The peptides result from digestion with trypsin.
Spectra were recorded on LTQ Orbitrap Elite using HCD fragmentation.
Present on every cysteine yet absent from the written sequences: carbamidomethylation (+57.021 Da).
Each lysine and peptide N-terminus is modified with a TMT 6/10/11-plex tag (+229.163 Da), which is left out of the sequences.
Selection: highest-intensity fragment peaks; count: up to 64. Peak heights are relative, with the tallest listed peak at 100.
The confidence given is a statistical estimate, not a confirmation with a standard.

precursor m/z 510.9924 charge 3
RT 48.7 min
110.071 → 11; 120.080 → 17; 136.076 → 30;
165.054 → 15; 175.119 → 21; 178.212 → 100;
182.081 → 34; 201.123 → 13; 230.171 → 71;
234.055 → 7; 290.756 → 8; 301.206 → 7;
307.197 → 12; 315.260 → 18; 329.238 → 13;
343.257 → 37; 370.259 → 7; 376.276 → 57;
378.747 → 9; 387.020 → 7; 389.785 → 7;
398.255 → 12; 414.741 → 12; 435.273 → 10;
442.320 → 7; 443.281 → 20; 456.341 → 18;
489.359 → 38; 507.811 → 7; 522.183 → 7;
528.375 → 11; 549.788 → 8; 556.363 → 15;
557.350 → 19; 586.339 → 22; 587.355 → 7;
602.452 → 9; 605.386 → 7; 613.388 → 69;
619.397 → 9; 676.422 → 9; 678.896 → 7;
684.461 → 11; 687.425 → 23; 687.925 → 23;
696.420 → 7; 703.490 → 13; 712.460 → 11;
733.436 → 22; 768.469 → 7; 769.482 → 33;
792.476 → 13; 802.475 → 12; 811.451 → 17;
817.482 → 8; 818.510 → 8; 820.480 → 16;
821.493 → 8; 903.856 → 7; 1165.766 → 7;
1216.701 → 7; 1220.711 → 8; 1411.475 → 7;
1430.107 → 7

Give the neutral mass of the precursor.
1529.955 Da, obtained as 3 × (m/z − 1.00728).

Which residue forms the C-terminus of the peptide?
Lysine, K.

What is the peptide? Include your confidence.
LVDRDTLLK (confidence 99%)

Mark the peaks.
376.276 y1 | 489.359 y2 | 602.452 y3 | 703.490 y4 | 818.510 y5 | 343.257 b1 | 442.320 b2 | 557.350 b3 | 414.741 b5++ | 586.339 y8-NH3++ | 696.420 b4-NH3 | 811.451 b5-NH3 | 315.260 a1 | 230.171 intact tag